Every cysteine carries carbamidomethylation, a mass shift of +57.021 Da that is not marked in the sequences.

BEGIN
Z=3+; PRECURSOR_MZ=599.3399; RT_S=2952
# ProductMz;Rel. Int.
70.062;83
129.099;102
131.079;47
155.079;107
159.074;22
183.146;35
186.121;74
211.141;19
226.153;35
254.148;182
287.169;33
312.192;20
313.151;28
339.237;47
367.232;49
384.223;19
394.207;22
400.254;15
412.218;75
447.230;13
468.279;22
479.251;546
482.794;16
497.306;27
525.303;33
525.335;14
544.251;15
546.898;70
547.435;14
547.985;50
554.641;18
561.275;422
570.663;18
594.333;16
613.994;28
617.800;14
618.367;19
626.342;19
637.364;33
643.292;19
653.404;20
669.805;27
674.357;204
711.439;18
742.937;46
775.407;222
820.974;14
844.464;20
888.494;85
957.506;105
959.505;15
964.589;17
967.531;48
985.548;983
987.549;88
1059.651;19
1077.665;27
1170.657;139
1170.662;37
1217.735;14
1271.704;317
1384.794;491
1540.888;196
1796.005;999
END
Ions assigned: [(1796.005, "precursor"), (985.548, "y10"), (1384.794, "y14"), (561.275, "y6"), (1271.704, "y13"), (775.407, "y8"), (674.357, "y7"), (1540.888, "y16"), (254.148, "internal PGV"), (1170.657, "y12"), (888.494, "y9"), (412.218, "b5"), (367.232, "internal PGVI"), (967.531, "y10-H2O"), (339.237, "internal KPL"), (226.153, "internal KP"), (287.169, "internal TGK"), (525.303, "b6"), (313.151, "b4"), (497.306, "a6"), (159.074, "b2"), (468.279, "internal PGVIT"), (394.207, "b5-H2O"), (312.192, "internal PLT"), (626.342, "b7"), (618.367, "b13++"), (384.223, "a5"), (544.251, "y6-NH3"), (400.254, "internal ITGK"), (1217.735, "b13-H2O"), (447.230, "y4")]
Suggested sequence: SAPGVITGKPLTLGGSQGR [firm, 99%]
PTMs: none; Calculated monoisotopic mass: 1794.9952 Da; Mass error: +1.5 ppm; Share of listed intensity explained: 73%; Backbone bonds with an ion: 12 of 18; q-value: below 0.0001; Taxon: Cuniculiplasma divulgatum; Neutral mass: 1794.998 Da; Order taken from the database: S1-A2, G8-K9, S16-R19

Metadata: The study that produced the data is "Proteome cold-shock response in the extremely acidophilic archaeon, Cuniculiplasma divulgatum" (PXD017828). Sampled organism(s): Cuniculiplasma divulgatum. The sample: strain: S5 (JCM 30642T); material: cells; medium: modified DSMZ medium 88. Proteolysis was carried out with trypsin.